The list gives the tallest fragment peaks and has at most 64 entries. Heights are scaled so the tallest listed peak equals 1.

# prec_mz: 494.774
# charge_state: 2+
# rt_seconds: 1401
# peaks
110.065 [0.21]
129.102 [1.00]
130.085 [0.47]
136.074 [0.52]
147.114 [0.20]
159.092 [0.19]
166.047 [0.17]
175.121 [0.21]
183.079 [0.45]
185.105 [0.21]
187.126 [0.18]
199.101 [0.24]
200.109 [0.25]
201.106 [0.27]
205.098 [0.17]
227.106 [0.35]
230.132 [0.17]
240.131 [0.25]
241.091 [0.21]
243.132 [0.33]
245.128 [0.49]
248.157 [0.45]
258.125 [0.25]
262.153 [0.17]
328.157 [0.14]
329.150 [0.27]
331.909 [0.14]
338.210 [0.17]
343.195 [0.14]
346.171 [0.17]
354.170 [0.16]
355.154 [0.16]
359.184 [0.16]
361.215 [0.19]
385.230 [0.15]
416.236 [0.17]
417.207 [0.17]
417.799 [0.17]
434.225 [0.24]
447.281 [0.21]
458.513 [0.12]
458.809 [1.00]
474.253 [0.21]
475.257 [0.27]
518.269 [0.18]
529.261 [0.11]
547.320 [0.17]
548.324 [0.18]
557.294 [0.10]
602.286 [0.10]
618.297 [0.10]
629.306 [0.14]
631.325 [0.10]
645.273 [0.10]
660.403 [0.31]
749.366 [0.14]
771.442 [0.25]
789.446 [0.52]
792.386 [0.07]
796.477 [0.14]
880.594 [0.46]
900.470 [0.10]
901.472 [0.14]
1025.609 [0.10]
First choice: AQELIATSR [99%]
Matched intensity: 21%; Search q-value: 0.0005; Source protein: ATP synthase gamma chain (atpG, Q79VG6); Position in protein: 23-31; Precursor neutral mass: 987.533 Da
What each peak is:
y(1) 175.121
b(2)-17 183.079
y(2)-17 245.128
y(2) 262.153
b(3) 329.150
y(3)-17 346.171
y(4)-17 417.207
y(5) 547.320
y(6) 660.403
y(7)-18 771.442
y(7) 789.446
y(8)-17 900.470

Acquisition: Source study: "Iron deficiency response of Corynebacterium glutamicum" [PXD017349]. Organism of origin: Corynebacterium glutamicum ATCC 13032. Cells disrupted by bead beating; soluble proteins digested in solution with trypsin; ultrafiltered through a 10 kDa filter; nanoLC-MS/MS shotgun (DDA) and SWATH-MS on a TripleTOF 6600. The sample: strain: ATCC 13032; genotype: wild type; material: cells; medium: glucose minimal medium; time: late exponential phase; treatment: regular iron; dose: 36 µM iron. The proteins underwent trypsin digestion. The instrument used was TripleTOF 6600.